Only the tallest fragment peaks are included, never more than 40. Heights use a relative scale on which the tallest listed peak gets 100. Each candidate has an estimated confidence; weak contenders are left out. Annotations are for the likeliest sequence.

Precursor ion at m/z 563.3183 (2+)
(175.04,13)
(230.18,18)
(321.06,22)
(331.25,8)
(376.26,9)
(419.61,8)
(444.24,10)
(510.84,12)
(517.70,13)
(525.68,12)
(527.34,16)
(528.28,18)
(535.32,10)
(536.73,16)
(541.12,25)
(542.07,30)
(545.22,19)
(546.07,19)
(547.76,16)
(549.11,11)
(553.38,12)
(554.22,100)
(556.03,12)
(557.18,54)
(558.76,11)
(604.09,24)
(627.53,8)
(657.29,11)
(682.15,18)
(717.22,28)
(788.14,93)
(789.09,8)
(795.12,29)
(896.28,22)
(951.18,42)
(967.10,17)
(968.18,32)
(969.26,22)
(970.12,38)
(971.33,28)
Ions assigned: 175.04 y1, 682.15 y5, 795.12 y6, 444.24 b2, 604.09 b3, 717.22 b4, 788.14 b5, 951.18 b6, 554.22 p-H2O²⁺, 789.09 b5 iso1
Best match: [TMT6plex]-TIC[Carbamidomethyl]LAYR (weak, 40%); [TMT6plex]-TIC[Carbamidomethyl]IAYR (weak, 40%); [TMT6plex]-TLC[Carbamidomethyl]IAYR (very weak, 20%)
I/L variants: identical fragment masses.
Neutral mass: 1124.622 Da

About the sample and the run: Taxon: Mus musculus. Proteins were cut into peptides with trypsin. The data were collected using CID fragmentation. The fragment scans are low resolution (about ±0.5 m/z).